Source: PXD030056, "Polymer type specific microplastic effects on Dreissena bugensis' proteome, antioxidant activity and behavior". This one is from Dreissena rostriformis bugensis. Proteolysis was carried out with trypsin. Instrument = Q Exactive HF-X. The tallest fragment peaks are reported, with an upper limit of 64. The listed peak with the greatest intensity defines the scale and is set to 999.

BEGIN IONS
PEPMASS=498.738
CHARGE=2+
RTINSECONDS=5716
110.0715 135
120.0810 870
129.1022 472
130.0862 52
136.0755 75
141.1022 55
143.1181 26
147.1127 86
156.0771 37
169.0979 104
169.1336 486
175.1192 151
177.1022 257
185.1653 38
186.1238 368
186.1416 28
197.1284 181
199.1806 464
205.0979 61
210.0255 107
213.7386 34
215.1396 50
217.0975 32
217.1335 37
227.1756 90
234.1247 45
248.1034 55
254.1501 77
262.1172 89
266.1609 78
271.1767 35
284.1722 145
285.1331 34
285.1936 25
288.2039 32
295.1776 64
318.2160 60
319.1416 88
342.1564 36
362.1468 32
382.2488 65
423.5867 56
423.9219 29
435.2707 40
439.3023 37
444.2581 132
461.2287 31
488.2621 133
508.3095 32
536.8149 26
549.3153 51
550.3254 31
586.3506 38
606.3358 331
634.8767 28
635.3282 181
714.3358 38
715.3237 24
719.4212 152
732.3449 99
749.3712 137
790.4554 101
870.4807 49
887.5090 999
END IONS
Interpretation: [+43.0058]-GFNFGFHK - leaning, 70%
Observed mass: 995.461 Da
Annotated peaks: 110.0715 [imm. H], 120.0810 [imm. F], 129.1022 [y1-H2O], 130.0862 [y1-NH3], 147.1127 [y1], 248.1034 [b2], 266.1609 [y2-H2O], 284.1722 [y2], 319.1416 [int. NFG], 342.1564 [int. GFH], 362.1468 [b3], 488.2621 [y4], 635.3282 [y5], 732.3449 [y6-NH3], 749.3712 [y6]